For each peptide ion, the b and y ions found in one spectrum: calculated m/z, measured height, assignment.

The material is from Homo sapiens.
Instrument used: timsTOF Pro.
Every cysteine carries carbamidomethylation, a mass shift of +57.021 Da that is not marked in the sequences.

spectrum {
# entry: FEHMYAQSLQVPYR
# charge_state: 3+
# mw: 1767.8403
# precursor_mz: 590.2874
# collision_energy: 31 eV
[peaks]
peak(338.182, 0.38) = y2
peak(354.644, 0.26) = b5^2+
peak(414.177, 0.34) = b3
peak(435.235, 1.00) = y3
peak(534.303, 0.13) = y4
peak(545.218, 0.07) = b4
peak(662.362, 0.56) = y5
peak(708.281, 0.17) = b5
peak(775.446, 0.19) = y6
peak(779.318, 0.26) = b6
peak(862.478, 0.28) = y7
peak(907.377, 0.38) = b7
peak(990.537, 0.18) = y8
peak(994.409, 0.30) = b8
peak(1061.574, 0.15) = y9
peak(1107.493, 0.09) = b9
}

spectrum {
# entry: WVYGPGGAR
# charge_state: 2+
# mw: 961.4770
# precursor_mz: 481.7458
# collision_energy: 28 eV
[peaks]
peak(286.155, 0.24) = b2
peak(457.252, 0.18) = y5
peak(514.273, 0.30) = y6
peak(660.314, 0.33) = b6
peak(677.337, 1.00) = y7
peak(717.336, 0.19) = b7
peak(776.405, 0.55) = y8
}

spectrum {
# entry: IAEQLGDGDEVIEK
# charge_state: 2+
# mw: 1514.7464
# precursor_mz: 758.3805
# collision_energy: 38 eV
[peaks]
peak(389.239, 0.83) = y3
peak(442.230, 0.69) = b4
peak(488.308, 0.35) = y4
peak(555.314, 0.08) = b5
peak(617.350, 0.17) = y5
peak(789.399, 0.58) = y7
peak(904.426, 0.82) = y8
peak(961.447, 1.00) = y9
peak(1074.531, 0.36) = y10
peak(1202.590, 0.84) = y11
peak(1331.633, 0.59) = y12
}

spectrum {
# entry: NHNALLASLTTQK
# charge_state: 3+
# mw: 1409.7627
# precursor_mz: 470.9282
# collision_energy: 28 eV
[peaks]
peak(366.152, 0.96) = b3
peak(376.219, 0.54) = y3
peak(437.189, 0.68) = b4
peak(477.267, 0.46) = y4
peak(550.273, 1.00) = b5
peak(590.351, 0.38) = y5
peak(648.867, 0.70) = y12^2+
peak(663.357, 0.33) = b6
peak(677.383, 0.75) = y6
peak(748.420, 0.54) = y7
peak(821.426, 0.50) = b8
peak(861.504, 0.69) = y8
}

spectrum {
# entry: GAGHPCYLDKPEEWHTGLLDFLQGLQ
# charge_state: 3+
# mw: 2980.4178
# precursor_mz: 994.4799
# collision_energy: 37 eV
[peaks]
peak(317.182, 0.67) = y3
peak(445.241, 1.00) = y4
peak(558.325, 0.56) = y5
peak(580.230, 0.55) = b6
peak(598.779, 0.92) = b11^2+
peak(820.862, 0.98) = b14^2+
peak(971.404, 0.08) = b9
peak(1099.499, 0.50) = b10
peak(1269.099, 0.63) = b22^2+
peak(1333.129, 0.53) = b23^2+
peak(1418.182, 0.56) = b25^2+
}

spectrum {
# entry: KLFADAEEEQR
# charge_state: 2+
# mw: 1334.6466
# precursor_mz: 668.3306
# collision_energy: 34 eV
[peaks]
peak(389.255, 0.61) = b3
peak(432.220, 0.78) = y3
peak(561.263, 0.94) = y4
peak(690.305, 0.72) = y5
peak(876.369, 1.00) = y7
peak(947.406, 0.72) = y8
peak(1094.475, 0.24) = y9
}

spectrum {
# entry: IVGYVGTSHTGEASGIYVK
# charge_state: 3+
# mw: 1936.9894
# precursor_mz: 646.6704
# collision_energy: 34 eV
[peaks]
peak(409.245, 0.58) = y3
peak(581.299, 0.73) = y11^2+
peak(666.382, 0.62) = y6
peak(703.849, 0.42) = y14^2+
peak(737.419, 0.42) = y7
peak(753.383, 1.00) = y15^2+
peak(834.915, 0.70) = y16^2+
peak(863.426, 0.41) = y17^2+
peak(866.462, 0.37) = y8
peak(912.960, 0.55) = y18^2+
peak(923.483, 0.28) = y9
peak(1024.531, 0.24) = y10
peak(1248.622, 0.51) = y12
}